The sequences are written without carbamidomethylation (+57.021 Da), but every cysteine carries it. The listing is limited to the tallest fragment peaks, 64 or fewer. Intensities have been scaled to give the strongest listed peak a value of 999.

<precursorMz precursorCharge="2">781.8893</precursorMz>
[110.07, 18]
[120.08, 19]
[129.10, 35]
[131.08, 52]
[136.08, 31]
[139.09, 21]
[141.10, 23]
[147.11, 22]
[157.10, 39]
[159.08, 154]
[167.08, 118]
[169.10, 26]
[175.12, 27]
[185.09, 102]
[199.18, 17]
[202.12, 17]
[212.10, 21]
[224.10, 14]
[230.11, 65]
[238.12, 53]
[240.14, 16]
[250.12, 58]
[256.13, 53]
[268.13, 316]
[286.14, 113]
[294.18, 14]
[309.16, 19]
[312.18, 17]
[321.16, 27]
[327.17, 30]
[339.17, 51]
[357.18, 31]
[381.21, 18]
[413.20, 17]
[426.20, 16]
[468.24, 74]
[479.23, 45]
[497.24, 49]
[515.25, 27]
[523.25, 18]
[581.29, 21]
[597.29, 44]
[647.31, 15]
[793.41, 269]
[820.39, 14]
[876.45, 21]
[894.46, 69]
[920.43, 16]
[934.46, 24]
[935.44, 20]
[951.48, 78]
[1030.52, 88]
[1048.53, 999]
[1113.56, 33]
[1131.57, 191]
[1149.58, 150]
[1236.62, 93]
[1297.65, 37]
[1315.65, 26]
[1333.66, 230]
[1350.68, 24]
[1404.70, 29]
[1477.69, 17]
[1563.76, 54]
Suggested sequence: SAAPSTPGTPVESSFK
Confidence: 99%
Error: +1.1 ppm | Intensity explained: 87% | Bonds covered: 13 of 15 | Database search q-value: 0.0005 | From protein: Biotin carboxylase (SMACR_09567, A0A8S8ZG96) | Location: 1145-1160 | Measured neutral mass: 1561.764 Da | Specificity: one end was not made by the enzyme
Labelled peaks:
147.11,y1
294.18,y2
381.21,y3
468.24,y4
597.29,y5
793.41,y7
894.46,y8
951.48,y9
1048.53,y10
1149.58,y11
1236.62,y12
1333.66,y13
1404.70,y14
159.08,b2
230.11,b3
327.17,b4
515.25,b6
129.10,y1-H2O
876.45,y8-H2O
934.46,y9-NH3
1030.52,y10-H2O
1131.57,y11-H2O
1315.65,y13-H2O
212.10,b3-H2O
309.16,b4-H2O
497.24,b6-H2O
131.08,a2
202.12,a3
141.10,internal AP-CO
157.10,internal PS-CO
167.08,internal PS-H2O
169.10,internal AP
185.09,internal PS
238.12,internal APS-H2O
240.14,internal AAP
256.13,internal APS
268.13,internal PST-H2O
286.14,internal PST
357.18,internal APST
413.20,internal PVES
647.31,internal PVESSF
120.08,imm. F

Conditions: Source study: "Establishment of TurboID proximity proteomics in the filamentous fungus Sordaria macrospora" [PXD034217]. The specimen is from Sordaria macrospora. Experimental condition: material: mycelium; medium: Sordaria Westergaard's medium with 50 nM biotin and 40 mg/L arginine; time: 4 days growth; treatment: biotin boost 10 µM, 30 min; extract: biotin affinity purification (Strep-Tactin). Enzyme used for proteolysis: trypsin. The instrument in this experiment was Q Exactive HF. These are deconvoluted peaks, so an ion of higher charge, the precursor included, can appear at its 1+ m/z.